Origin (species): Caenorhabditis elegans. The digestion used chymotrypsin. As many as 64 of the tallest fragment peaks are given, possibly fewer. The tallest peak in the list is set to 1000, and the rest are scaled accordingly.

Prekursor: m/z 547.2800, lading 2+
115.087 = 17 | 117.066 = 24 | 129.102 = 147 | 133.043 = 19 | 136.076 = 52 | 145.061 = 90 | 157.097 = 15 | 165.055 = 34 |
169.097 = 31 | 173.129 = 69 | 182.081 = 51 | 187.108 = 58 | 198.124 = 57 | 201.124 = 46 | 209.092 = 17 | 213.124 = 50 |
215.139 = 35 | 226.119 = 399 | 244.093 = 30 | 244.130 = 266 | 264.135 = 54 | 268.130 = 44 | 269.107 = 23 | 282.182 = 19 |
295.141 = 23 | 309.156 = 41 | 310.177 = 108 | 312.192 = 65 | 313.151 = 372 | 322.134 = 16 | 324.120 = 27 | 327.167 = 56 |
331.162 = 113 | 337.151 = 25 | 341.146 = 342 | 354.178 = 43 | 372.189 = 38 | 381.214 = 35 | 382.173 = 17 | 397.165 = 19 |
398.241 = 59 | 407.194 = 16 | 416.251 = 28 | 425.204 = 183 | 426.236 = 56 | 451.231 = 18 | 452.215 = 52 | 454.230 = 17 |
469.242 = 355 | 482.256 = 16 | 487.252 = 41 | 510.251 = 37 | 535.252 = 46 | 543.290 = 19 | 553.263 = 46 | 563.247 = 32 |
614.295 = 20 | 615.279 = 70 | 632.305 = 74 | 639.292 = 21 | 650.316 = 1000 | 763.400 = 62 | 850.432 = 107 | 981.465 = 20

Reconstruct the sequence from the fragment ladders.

Precursor: m/z 547.2800; charge: 2+; neutral mass: 1092.545 Da.

y ladder, starting at 19.018 for water plus a proton, read from the C-terminus:
y1 182.081: +163.063 = Y
y2 310.177: +128.096 = K
y3 425.204: +115.027 = D
y4 553.263: +128.059 = Q
y5 650.316: +97.053 = P
y6 763.400: +113.084 = L/I
y7 850.432: +87.032 = S
From the final y ion to the full peptide (MH+): 243.12 = a gap consistent with D + K, or G + W, or R + S

With a proton (1.007) as the starting point, the b ladder from the N-terminus reads:
b2 145.061: +144.054 = a gap consistent with G + S
b3 244.130: +99.069 = V
b4 331.162: +87.032 = S

Reading, N- to C-terminus: (144.054 Da)VSLPQDKY (unresolved stretches are given as masses). I and L are not distinguished.

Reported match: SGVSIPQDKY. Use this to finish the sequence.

SG accounts for the 144.054 gap (calc. 144.053).
Calculated mass 1092.545 Da; observed 1092.545 Da.

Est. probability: 99%
Fragment matches: 117.066 = a2; 129.102 = int. GV-CO; 136.076 = imm. Y; 145.061 = b2; 157.097 = int. GV; 169.097 = int. VS-H2O; 173.129 = int. SI-CO; 182.081 = y1; 187.108 = int. VS; 201.124 = int. SI; 226.119 = b3-H2O; 244.093 = int. QD; 244.130 = b3; 310.177 = y2; 313.151 = b4-H2O; 331.162 = b4; 341.146 = int. PQD; 372.189 = int. QDK; 407.194 = y3-H2O; 425.204 = y3; 426.236 = b5-H2O; 454.230 = int. IPQD; 469.242 = int. PQDK; 535.252 = y4-H2O; 553.263 = y4; 632.305 = y5-H2O; 650.316 = y5; 763.400 = y6; 850.432 = y7